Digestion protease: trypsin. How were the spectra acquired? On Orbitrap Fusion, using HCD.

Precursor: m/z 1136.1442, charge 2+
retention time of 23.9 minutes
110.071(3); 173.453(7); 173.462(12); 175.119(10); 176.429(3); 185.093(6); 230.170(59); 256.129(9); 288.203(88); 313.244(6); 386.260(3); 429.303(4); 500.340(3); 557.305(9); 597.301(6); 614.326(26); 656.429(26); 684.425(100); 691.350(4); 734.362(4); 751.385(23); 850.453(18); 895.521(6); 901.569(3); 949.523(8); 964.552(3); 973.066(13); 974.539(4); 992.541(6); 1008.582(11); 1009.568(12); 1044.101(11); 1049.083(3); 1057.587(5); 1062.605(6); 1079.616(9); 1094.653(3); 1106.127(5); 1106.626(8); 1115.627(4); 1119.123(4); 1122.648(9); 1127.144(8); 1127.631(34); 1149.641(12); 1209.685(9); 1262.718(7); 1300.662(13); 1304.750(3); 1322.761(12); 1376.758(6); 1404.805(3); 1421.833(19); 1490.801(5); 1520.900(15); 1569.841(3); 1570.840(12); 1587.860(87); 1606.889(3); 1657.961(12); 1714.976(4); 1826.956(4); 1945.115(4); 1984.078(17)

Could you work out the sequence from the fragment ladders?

The precursor's neutral mass is 2270.274 Da, given m/z 1136.1442 and charge 2+.

y ions, from the C-terminus, starting at water plus a proton (19.018):
y1 175.119: +156.101 = R
y2 288.203: +113.084 = L/I
y? 557.305: +269.102 = an unresolved gap
y? 614.326: +57.021 = G
y? 751.385: +137.059 = H
y? 850.453: +99.068 = V
y? 949.523: +99.070 = V
y? 1062.605: +113.082 = L/I
y? 1149.641: +87.036 = S
y? 1262.718: +113.077 = L/I
y? 1376.758: +114.040 = N
y? 1490.801: +114.043 = N
y? 1587.860: +97.059 = P
y? 1945.115: +357.255 = K(+229.16)
From the last y ion to the intact peptide (MH+): 326.17 = an unresolved gap

b series read N-terminus first; origin at a proton (1.007):
b2 185.093: +184.086 = a gap (could be P + S, in either order)
b3 256.129: +71.036 = A
b5 684.425: +428.296 = a gap (could be A + K(+229.16), in either order)
b7 895.521: +211.096 = a gap (could be N + P, in either order)
b8 1009.568: +114.047 = N
b9 1122.648: +113.080 = L/I
b10 1209.685: +87.037 = S
b11 1322.761: +113.076 = L/I
b12 1421.833: +99.072 = V
b13 1520.900: +99.067 = V
b14 1657.961: +137.061 = H
b15 1714.976: +57.015 = G
b? 1984.078: +269.102 = an unresolved gap
End of the b ladder to MH+ - H2O: 269.19 = a gap (could be L/I + R, in either order)

Given the precursor mass, the b ion at 256.129 and the y ion at 1945.115 break bonds that are 71.04 apart: A

So far the sequence reads <184.086>AAK[TMT6plex]PNNLSLVVHG<269.102>LR, with masses in place of the unread parts. Leu and Ile weigh the same, so both are written L.

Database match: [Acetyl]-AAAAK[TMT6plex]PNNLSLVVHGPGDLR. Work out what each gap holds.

184.086: [Acetyl]-AA, 184.085 by calculation
269.102: PGD, 269.101 by calculation
Total: 2270.270 Da calculated, 2270.274 Da from the precursor.

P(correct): 0.99
What each peak is: H immonium (110.071), y1 (175.119), b2 (185.093), intact tag (230.170), b3 (256.129), y2 (288.203), internal AK[TMT6plex] (429.303), internal AAK[TMT6plex] (500.340), y5 (557.305), y6-NH3 (597.301), y6 (614.326), a5 (656.429), b5 (684.425), y7-NH3 (734.362), y7 (751.385), y8 (850.453), b7 (895.521), y9 (949.523), y16-NH3++ (964.552), y16++ (973.066), b18++ (992.541), y17++ (1008.582), b8 (1009.568), y18++ (1044.101), b19++ (1049.083), y10 (1062.605), y19++ (1079.616), a9 (1094.653), b9 (1122.648), p-H2O++ (1127.144), p-NH3++ (1127.631), y11 (1149.641), b10 (1209.685), y12 (1262.718), b11-H2O (1304.750), b11 (1322.761), y13 (1376.758), b12-NH3 (1404.805), b12 (1421.833), y14 (1490.801), b13 (1520.900), y15-H2O (1569.841), y15-NH3 (1570.840), y15 (1587.860), b14 (1657.961), b15 (1714.976), y16 (1945.115), b18 (1984.078)